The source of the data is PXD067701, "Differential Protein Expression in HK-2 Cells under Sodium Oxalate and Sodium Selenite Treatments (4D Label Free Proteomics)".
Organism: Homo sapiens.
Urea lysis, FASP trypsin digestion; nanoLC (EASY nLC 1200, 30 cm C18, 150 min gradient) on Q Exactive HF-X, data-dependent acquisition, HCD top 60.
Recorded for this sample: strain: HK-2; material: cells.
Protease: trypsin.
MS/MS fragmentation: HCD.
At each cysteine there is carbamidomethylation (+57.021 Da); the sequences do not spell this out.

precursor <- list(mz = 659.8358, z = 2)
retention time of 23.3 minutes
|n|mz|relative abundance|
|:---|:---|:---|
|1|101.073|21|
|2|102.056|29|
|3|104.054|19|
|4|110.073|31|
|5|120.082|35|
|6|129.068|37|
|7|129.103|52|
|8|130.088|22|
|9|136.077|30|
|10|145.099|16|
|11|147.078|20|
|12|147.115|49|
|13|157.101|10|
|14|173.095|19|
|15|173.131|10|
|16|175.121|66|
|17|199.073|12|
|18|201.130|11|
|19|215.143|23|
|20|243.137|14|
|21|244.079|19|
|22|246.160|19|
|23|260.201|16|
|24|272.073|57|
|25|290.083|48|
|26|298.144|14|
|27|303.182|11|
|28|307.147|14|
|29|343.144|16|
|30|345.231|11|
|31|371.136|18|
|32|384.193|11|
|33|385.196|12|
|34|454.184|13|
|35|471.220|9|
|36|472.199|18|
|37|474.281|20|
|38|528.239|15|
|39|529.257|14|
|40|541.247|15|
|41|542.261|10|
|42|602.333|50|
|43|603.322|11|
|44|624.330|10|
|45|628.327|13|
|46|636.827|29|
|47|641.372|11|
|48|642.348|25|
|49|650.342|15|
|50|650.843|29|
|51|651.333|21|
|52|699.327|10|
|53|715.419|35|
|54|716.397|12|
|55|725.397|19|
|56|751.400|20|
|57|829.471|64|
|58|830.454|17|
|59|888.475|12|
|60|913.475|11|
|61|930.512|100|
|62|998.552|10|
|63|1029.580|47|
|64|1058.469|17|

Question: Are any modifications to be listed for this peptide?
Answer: The answer is no.

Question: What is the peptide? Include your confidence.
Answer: ECVTNLQEVAR, 0.99

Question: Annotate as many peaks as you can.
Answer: 175.121 -> y1; 246.160 -> y2; 345.231 -> y3; 602.333 -> y5; 715.419 -> y6; 829.471 -> y7; 930.512 -> y8; 1029.580 -> y9; 290.083 -> b2; 272.073 -> b2-H2O; 699.327 -> b6-H2O; 102.056 -> a1; 101.073 -> imm Q